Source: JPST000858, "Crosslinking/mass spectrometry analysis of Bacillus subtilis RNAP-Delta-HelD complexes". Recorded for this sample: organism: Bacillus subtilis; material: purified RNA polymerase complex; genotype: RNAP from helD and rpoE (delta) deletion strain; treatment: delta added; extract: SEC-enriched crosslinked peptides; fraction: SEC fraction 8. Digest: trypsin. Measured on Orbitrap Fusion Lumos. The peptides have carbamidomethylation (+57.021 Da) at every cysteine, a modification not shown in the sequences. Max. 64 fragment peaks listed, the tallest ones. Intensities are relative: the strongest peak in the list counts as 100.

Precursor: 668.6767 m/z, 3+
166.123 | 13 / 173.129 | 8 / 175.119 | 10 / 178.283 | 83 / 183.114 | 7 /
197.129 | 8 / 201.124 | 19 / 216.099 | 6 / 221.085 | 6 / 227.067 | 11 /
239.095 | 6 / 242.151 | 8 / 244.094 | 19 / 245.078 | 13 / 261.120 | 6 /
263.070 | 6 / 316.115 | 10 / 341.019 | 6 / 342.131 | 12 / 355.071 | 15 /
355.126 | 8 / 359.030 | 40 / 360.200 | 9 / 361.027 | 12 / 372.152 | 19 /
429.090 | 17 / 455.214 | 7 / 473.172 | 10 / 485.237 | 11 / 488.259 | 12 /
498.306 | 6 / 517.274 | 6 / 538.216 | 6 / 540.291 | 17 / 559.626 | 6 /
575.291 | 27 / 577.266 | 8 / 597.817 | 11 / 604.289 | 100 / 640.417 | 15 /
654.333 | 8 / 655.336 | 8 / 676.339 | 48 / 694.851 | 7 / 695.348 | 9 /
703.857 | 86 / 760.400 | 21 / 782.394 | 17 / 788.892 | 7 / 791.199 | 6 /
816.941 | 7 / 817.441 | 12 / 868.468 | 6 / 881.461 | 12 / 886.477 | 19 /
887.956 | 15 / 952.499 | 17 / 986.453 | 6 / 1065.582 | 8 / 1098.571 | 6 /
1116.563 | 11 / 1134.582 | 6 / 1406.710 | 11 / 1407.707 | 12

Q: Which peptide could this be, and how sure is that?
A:
  DQQLLPDELAVQHENVR (99%)

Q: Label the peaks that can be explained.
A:
  175.12 y1
  517.27 y4
  654.33 y5
  782.39 y6
  881.46 y7
  952.50 y8
  1065.58 y9
  597.82 y10^2+
  655.34 y11^2+
  1406.71 y12
  703.86 y12^2+
  760.40 y13^2+
  816.94 y14^2+
  244.09 b2
  372.15 b3
  485.24 b4
  694.85 y12-18^2+
  695.35 y12-17^2+
  227.07 b2-17
  355.13 b3-17
  216.10 a2
  342.13 internal PDE
  455.21 internal LPDE
  817.44 y14^2+ iso1
  1407.71 y12 iso1

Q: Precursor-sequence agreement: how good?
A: Theoretical m/z = 668.6763, thus error = +0.5 ppm.

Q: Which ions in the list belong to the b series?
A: b2, b3 and b4.

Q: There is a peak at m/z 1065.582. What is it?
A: The signal at m/z 1065.582 is annotated y9: the last 9 residues (LAVQHENVR), charge 1+.

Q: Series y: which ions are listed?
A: y1, y4, y5, y6, y7, y8, y9, y10, y11, y12, y13 and y14.